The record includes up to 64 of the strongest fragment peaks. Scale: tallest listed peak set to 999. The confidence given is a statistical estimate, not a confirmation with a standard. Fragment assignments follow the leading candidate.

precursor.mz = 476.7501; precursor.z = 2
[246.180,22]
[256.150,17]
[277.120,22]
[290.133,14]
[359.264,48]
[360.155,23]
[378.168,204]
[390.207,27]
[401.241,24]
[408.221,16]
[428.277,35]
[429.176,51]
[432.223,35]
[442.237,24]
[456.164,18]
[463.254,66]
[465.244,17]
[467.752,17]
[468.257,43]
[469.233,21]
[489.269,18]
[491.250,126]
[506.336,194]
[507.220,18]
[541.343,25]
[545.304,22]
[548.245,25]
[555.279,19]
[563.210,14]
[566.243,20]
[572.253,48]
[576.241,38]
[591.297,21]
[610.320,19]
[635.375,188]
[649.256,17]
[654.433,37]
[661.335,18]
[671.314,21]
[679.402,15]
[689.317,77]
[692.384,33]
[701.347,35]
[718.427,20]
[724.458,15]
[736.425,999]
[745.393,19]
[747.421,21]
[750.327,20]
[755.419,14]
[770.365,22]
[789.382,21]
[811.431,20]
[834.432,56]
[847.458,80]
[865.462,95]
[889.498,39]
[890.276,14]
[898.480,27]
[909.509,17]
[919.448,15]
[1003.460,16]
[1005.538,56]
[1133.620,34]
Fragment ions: 246.180 y2 | 359.264 y3 | 506.336 y4 | 635.375 y5 | 736.425 y6 | 865.462 y7 | 847.458 y7-H2O | 689.317 b6-H2O | 290.133 a3 | 467.752 precursor-H2O++ | 277.120 EF internal | 360.155 TEF-H2O internal | 378.168 TEF internal | 489.269 EFLV internal | 491.250 TEFL internal
Leading candidate: SETEFLVK, 99%
Mods: none
Formula: C43H69N9O15
Error: -5.9 ppm
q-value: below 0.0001
Source protein: Hypothetical lipoprotein (Fjoh_3417, A5FEE3)
Protein positions: 126-133

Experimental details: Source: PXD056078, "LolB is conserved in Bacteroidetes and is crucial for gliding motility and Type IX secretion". Material from Flavobacterium johnsoniae was analysed. Enzymatic digestion was performed using trypsin. Instrument used: timsTOF Pro.